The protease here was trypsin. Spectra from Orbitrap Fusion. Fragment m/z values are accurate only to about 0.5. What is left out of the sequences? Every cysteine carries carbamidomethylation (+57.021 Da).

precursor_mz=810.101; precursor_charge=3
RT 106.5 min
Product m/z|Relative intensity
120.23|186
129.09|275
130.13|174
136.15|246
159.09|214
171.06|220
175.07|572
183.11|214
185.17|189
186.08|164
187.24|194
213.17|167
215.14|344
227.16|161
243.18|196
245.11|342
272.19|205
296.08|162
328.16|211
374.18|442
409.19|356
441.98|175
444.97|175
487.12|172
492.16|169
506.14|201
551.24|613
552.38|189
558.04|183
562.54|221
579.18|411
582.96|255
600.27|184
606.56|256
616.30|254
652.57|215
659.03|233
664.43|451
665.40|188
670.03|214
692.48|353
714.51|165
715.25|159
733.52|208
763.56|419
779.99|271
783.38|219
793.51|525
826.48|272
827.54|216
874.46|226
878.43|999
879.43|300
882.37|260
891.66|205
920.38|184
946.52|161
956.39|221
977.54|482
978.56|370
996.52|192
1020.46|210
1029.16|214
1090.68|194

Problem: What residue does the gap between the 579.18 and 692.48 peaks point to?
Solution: For a gap of 113.30, the match is leucine or isoleucine (L/I), with residue mass 113.08.

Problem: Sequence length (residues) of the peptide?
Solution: The peptide has 22 residues.

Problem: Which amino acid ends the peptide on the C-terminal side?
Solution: Arginine, R.

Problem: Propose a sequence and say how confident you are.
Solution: GTGHLLLTPDGFELVDVLFTQR (confidence 0.99)

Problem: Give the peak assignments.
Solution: 878.43 y7+, 551.24 y4+, 175.07 y1+, 793.51 b8+, 977.54 y8+, 664.43 y5+, 763.56 y6+, 579.18 b6+, 978.56 y8+ isotope, 692.48 b7+, 879.43 y7+ isotope, 159.09 b2+, 670.03 b13++, 1090.68 y9+, 552.38 y4+ isotope, 665.40 y5+ isotope, 120.23 imm F

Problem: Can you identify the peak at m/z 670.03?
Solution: The peak at m/z 670.03 is b13++: the first 13 residues (GTGHLLLTPDGFE), charge 2+.

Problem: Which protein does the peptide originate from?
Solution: Transmembrane protein (MSMEI_0821, I7G2I0), residues 155 to 176 (not unique: other genes encoding it, 1).

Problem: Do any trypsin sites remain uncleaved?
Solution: Count: 0.